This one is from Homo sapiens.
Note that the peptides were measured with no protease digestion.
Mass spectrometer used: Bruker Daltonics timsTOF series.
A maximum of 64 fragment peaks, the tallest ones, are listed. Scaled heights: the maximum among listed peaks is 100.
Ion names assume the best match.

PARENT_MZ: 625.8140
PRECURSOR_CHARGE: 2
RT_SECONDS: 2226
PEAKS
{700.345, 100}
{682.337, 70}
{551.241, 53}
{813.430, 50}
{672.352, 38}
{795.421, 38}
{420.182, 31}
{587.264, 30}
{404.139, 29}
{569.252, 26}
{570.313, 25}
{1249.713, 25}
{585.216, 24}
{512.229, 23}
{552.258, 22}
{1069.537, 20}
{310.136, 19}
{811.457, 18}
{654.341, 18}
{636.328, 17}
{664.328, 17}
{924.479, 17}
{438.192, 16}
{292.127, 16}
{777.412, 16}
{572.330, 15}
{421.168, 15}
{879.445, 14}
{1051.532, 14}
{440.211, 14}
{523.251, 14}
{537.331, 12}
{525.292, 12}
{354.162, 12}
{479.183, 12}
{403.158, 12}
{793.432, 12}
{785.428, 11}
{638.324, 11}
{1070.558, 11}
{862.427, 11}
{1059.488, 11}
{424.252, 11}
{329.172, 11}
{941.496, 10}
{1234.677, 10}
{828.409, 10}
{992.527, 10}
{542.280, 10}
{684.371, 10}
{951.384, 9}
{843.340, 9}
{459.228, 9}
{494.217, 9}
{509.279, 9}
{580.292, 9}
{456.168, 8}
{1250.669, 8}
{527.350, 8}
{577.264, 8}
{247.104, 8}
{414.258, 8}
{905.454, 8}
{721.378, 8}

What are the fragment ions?
- 310.136: y2 +QY
- 438.192: y3 +Q
- 721.378: y6 +GLI
- 879.445: y8 +GT
- 992.527: y9 +L
- 587.264: b6
- 700.345: b7 +L
- 813.430: b8 +I
- 1069.537: b10 +QQ
- 292.127: y2-H2O
- 420.182: y3-H2O
- 421.168: y3-NH3
- 862.427: y8-NH3
- 354.162: b3-H2O
- 512.229: b5-H2O
- 569.252: b6-H2O
- 682.337: b7-H2O
- 795.421: b8-H2O
- 1051.532: b10-H2O
- 672.352: a7
- 785.428: a8
- 329.172: int(LGTG)
- 1070.558: b10 isotope

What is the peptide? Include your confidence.
* EELGTGLIQQY (prob. 99%)

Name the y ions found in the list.
y2, y3, y6, y8 and y9.